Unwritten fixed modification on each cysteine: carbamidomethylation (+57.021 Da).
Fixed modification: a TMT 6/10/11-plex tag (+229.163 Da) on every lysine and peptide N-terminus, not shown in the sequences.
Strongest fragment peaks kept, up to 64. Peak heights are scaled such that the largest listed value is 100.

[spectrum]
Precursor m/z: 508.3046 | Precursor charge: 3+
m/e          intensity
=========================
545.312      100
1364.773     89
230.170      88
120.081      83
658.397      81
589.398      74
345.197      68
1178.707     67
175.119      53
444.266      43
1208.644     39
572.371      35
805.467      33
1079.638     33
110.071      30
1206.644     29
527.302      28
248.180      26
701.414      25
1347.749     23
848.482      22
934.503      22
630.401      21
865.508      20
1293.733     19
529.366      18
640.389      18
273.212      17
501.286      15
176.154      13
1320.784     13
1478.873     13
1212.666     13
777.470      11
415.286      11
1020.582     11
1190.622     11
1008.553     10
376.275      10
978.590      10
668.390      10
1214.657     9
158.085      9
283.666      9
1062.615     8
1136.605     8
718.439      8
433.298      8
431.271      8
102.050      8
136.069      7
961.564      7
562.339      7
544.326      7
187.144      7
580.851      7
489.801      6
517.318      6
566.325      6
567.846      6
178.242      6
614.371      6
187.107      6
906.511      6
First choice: DVTLFEGKR (99%)
Mods: only the fixed ones
Formula: C63[13C]8H117N15[15N]2O19
Precursor mass error: -0.1 ppm
Matched intensity: 66%
Bond coverage: 7 of 8
Stretches of unproven order: G7-K8
Fragment ions: 120.081 immonium F, 175.119 y1, 230.170 tag ion, 345.197 b1, 415.286 internal GK, 444.266 b2, 489.801 y6(2+), 517.318 a3, 527.302 b3-H2O, 544.326 internal EGK, 545.312 b3, 572.371 y3-NH3, 580.851 y8-H2O(2+), 589.398 y3, 630.401 a4, 640.389 b4-H2O, 658.397 b4, 701.414 y4-NH3, 718.439 y4, 777.470 a5, 805.467 b5, 848.482 y5-NH3, 865.508 y5, 906.511 a6, 934.503 b6, 961.564 y6-NH3, 978.590 y6, 1062.615 y7-NH3, 1079.638 y7, 1178.707 y8

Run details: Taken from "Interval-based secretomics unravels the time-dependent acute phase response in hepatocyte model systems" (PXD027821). Sample origin: Homo sapiens. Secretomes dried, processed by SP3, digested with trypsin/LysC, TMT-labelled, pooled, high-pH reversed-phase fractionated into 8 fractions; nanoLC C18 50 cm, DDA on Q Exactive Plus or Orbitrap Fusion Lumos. The sample: material: secretome (cell culture supernatant). Peptides were produced with trypsin as the protease.